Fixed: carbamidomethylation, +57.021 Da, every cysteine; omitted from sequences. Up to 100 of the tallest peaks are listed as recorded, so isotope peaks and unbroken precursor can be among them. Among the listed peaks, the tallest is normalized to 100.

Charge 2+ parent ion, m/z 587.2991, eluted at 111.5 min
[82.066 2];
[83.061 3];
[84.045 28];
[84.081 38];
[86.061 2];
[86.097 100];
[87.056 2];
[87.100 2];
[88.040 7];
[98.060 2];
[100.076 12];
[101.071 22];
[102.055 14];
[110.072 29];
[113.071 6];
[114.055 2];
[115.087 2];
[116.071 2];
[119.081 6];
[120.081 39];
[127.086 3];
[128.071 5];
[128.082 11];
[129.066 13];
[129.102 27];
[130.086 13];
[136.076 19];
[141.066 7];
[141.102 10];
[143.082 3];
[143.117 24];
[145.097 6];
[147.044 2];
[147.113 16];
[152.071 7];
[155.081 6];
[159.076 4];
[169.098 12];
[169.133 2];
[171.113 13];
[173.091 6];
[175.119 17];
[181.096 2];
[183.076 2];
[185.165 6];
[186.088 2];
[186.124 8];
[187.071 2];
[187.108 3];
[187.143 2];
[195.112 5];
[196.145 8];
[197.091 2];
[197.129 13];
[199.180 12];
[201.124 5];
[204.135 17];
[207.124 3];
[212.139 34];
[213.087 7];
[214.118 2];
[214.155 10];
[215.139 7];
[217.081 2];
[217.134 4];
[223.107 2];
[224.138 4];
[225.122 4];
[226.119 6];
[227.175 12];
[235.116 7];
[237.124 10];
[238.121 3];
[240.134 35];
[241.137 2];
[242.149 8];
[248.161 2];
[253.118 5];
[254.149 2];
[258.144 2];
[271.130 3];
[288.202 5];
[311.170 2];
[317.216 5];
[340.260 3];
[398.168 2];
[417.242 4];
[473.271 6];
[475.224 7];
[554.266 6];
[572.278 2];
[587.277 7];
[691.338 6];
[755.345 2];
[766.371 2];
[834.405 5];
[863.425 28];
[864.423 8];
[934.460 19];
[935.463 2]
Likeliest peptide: [Delta:H(2)C(2)]-NVAPFSDELR [70%]
Assigned peaks: Imm-E-H2O 84.045 | Imm-L/I 86.097 | Imm-N 87.056 | Imm-L/I 13C 87.100 | Imm-D 88.040 | Imm-E 102.055 | a1 113.071 | Imm-F 120.081 | b1 141.066 | y1 175.119 | a2 212.139 | b2-NH3 223.107 | b2 240.134 | b2 13C 241.137 | y2 288.202 | b3 311.170 | y3 417.242 | y6 766.371 | y7 863.425 | y7 13C 864.423 | y8 934.460 | y8 13C 935.463

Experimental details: The sample derives from Taeniopygia guttata. Experimental condition: run type: fraction series; extract: RIPA buffer protein extract, SDS-PAGE in-gel tryptic digest. Proteolysis was carried out with trypsin. Spectra were acquired by HCD fragmentation; the instrument was Q Exactive.